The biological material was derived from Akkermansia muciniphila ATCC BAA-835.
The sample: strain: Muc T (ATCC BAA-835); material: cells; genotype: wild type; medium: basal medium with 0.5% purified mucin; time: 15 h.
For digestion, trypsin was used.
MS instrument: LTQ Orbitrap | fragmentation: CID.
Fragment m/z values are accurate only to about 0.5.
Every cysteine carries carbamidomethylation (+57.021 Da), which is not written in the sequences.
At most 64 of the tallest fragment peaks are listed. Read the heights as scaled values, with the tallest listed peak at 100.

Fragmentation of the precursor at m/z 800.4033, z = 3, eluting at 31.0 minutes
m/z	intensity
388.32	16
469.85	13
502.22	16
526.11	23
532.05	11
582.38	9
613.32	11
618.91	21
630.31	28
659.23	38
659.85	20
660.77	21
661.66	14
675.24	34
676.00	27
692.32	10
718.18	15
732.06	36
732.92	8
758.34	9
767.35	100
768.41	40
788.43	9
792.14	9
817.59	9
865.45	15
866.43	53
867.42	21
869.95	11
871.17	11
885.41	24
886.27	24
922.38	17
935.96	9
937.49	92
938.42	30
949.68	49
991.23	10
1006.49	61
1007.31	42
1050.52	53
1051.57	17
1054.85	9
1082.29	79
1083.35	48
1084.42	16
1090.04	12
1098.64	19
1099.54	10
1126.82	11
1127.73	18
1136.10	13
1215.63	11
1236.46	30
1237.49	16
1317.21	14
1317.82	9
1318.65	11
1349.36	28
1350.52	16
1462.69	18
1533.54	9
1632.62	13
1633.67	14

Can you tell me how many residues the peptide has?
Length: 22 residues.

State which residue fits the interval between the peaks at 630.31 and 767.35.
Subtraction gives 137.04, which matches the residue mass of histidine (H) (137.06).

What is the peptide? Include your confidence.
RVFEEGFGCPGLIAVHQNPSGK
How sure: very strong
Also possible: n/a

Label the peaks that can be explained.
y4+ 388.32
y5+ 502.22
y11++ 582.38
b11++ 618.91
y6+ 630.31
y13++ 659.23
b12++ 675.24
b6+ 718.18
b13++ 732.06
b14-H2O++ 758.34
y7+ 767.35
y7+ M+1 768.41
b7+ 865.45
y8+ 866.43
y8+ M+1 867.42
y17++ 869.95
b16++ 885.41
b8+ 922.38
y9+ 937.49
y9+ M+1 938.42
b17++ 949.68
b18++ 1006.49
y10+ 1050.52
y10+ M+1 1051.57
b19++ 1054.85
b9+ 1082.29
b9+ M+1 1083.35
b20++ 1098.64
b11+ 1236.46
b11+ M+1 1237.49
y13+ 1317.82
b13+ 1462.69

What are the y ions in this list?
y4, y5, y6, y7, y8, y9, y10, y11, y13 and y17.

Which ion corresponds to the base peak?
The annotation at m/z 767.35 is y7+, which stands for the last 7 residues (HQNPSGK), charge 1+.

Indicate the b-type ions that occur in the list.
b6, b7, b8, b9, b11, b12, b13, b16, b17, b18, b19 and b20.